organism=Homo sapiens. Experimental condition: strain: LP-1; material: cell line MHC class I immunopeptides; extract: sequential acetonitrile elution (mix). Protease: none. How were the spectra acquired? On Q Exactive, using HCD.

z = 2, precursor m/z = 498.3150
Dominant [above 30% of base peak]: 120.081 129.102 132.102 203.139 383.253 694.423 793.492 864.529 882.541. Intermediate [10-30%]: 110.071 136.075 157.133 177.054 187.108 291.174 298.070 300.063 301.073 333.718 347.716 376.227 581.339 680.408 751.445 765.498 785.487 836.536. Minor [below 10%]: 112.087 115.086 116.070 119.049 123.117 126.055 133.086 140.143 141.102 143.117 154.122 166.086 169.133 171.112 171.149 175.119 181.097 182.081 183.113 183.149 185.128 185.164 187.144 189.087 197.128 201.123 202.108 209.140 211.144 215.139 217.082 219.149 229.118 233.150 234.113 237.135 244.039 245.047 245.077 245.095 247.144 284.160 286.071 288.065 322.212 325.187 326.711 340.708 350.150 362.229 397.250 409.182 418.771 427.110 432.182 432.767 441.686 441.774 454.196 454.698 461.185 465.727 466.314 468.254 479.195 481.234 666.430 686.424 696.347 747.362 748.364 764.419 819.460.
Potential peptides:
1. LPVRDLVAL - 99%
Elemental formula: C46H82N12O12
Precursor mass error: -2.1 ppm
Taxon: Homo sapiens
Observed mass: 994.615 Da
Peaks accounted for: y1 +L 132.102, y2 +A 203.139, y6 686.424, y7 +V 785.487, y8 +P 882.541, y8++ 441.774, b2 +LP 211.144, b4 +VR 466.314, b5 +D 581.339, b5++ 291.174, b6 +L 694.423, b6++ 347.716, b7 +V 793.492, b7++ 397.250, b8 +A 864.529, b8++ 432.767, y2-H2O 185.128, a2 183.149, a6 666.430, a7 765.498, a8 836.536, int. VA-CO 143.117, int. PV-CO 169.133, int. VA 171.112, int. PV 197.128, int. DL-CO 201.123, int. DL 229.118, int. PVRD 468.254, int. PVRDLV 680.408, immonium R-NH3 112.087